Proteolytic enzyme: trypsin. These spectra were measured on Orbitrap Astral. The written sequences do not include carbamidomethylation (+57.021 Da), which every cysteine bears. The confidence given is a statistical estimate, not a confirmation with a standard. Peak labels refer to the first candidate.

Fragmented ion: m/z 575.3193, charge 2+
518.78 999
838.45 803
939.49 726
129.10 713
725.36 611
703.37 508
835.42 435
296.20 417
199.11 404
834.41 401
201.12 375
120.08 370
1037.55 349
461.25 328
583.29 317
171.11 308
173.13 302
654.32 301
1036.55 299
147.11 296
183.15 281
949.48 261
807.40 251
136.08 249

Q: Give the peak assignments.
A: y1-18 129.10 | Y immonium 136.08 | y1 147.11 | internal PT-28 171.11 | a2 183.15 | internal PT 199.11 | y8-18(2+) 461.25 | y9(2+) 518.78 | y4 583.29 | y5 654.32 | y6 725.36 | y7 838.45 | y8 939.49 | y9 1036.55 | y9+i 1037.55

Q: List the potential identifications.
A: IPTLAAWSYK [0.99]